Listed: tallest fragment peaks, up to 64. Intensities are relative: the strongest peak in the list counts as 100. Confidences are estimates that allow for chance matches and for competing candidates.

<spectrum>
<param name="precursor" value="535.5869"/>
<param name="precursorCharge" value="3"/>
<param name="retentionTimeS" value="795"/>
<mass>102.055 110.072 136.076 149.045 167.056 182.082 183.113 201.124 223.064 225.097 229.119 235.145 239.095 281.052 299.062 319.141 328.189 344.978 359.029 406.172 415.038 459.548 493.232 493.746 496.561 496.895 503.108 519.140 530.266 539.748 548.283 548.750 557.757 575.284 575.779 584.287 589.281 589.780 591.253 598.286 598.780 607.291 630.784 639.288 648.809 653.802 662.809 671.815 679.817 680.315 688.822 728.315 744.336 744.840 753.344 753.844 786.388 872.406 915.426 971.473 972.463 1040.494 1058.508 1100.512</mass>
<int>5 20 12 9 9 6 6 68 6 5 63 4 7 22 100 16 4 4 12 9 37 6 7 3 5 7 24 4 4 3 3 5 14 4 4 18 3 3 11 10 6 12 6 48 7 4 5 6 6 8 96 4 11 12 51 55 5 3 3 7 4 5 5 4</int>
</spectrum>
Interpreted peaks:
  182.08 y_1
  319.14 y_2
  406.17 y_3
  591.25 y_5
  728.32 y_6
  493.23 y_8^2
  557.76 y_9^2
  639.29 y_10^2
  688.82 y_11^2
  459.55 y_11^3
  753.34 y_12^2
  229.12 b_2
  328.19 b_3
  548.75 y_9-18^2
  679.82 y_11-18^2
  680.32 y_11-17^2
  744.34 y_12-18^2
  201.12 a_2
  225.10 internal-SH
  548.28 internal-VYER
  102.06 immonium E
  110.07 immonium H
  136.08 immonium Y
  744.84 y_12-18^2 iso1
  753.84 y_12^2 iso1
Likeliest peptide: VEVYERTHGQSHY
Probability: 99%
Runners-up: -
Mods: none
Monoisotopic mass: 1603.7379 Da
Explained intensity: 58%
Source protein: Protamine-2 (PRM2, P04554)
Protein positions: 41-53
Taxon: Homo sapiens
Precursor neutral mass: 1603.739 Da
Order taken from the database: R6-T7, G9-Q10

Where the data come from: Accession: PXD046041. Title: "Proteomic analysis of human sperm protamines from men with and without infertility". The origin of the sample is Homo sapiens. Hypotonic sperm lysis, reduction/alkylation, HCl acid extraction and TCA precipitation of protamines; SDS-PAGE protamine 1/2 bands digested with trypsin, chymotrypsin or elastase; nanoLC C18 30 min gradient, Orbitrap Fusion Lumos data-dependent MS/MS. Experimental condition: material: sperm; extract: acid-extracted protamines, gel bands of protamine 1 and 2. The sample was digested using chymotrypsin. The measurements were made on Orbitrap Fusion Lumos.